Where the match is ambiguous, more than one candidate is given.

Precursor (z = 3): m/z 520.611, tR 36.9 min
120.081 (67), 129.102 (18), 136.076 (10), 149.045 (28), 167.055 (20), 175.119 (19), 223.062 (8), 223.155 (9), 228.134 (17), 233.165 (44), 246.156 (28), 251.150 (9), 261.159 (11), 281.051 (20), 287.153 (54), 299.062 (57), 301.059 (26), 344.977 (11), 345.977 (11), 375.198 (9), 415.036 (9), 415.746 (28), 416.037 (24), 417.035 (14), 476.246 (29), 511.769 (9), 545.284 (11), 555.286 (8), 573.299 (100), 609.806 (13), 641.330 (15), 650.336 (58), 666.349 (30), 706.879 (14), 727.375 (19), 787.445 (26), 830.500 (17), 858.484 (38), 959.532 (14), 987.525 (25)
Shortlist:
  FILRAEGAEPTEAR, 99%
Mods: none
Calculated mass: 1558.8104 Da
Bond coverage: 9 of 13
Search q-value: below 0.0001
Measured neutral mass: 1558.811 Da
Residues the ladder does not order: L3-G7
Peak labels: y1 (175.119); y2 (246.156); y3 (375.198); y4 (476.246); y5 (573.299); y5(2+) (287.153); y12(2+) (650.336); y13(2+) (706.879); b2 (261.159); b7 (787.445); b8 (858.484); b9 (987.525); y5-H2O (555.286); y12-H2O(2+) (641.330); a2 (233.165); a9 (959.532); immonium F (120.081)

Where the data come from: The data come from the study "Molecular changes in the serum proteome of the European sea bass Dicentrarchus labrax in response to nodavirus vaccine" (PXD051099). The analysed material came from Dicentrarchus labrax. The study characterises the serum proteome of European sea bass by shotgun proteomics and compares serum from fish vaccinated against red-spotted grouper nervous necrosis nodavirus (RGNNV) with serum from unvaccinated fish. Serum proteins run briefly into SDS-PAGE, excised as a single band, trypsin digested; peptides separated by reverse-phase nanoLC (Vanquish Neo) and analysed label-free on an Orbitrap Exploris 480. Conditions of this sample: material: blood serum. enzyme=trypsin. The instrument was Orbitrap Exploris 480.